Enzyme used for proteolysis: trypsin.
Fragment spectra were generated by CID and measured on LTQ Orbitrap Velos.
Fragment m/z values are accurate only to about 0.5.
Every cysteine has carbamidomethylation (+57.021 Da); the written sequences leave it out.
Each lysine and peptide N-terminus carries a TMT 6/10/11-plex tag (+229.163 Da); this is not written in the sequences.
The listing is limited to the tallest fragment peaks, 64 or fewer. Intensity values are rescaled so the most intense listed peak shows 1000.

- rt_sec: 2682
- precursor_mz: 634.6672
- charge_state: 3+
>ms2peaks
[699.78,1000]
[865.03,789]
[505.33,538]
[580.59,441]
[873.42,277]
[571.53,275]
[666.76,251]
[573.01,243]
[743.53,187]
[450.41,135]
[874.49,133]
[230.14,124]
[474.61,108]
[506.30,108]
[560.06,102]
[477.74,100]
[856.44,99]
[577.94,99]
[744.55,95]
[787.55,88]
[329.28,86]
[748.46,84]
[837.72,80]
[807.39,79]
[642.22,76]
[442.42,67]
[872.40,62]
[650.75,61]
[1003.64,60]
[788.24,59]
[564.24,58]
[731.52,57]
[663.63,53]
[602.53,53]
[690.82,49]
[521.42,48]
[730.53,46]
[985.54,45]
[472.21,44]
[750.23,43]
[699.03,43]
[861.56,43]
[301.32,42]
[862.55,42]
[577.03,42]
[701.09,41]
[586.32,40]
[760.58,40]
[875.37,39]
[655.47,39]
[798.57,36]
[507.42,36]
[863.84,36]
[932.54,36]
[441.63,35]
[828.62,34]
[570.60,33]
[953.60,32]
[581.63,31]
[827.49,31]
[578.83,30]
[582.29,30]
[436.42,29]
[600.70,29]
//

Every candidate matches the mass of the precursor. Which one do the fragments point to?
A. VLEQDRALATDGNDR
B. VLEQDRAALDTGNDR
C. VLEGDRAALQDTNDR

Answer: C
Matches (b and y ions) = 16 for A, 13 for B and 20 for C.

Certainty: 99%
What each peak is:
a1	301.32
b1	329.28
b2	442.42
b6^2	450.41
y4	505.33
y4 13C	506.30
b8^2	521.42
b3 or y10-18^2	571.53
b9^2	577.94
y10^2	580.59
y12^2	666.76
b11^2	699.78
b5	743.53
b5 13C	744.55
y6	748.46
y14^2	787.55
y7	861.56
y8	932.54
b7-17	953.60
y9-18	985.54
y9	1003.64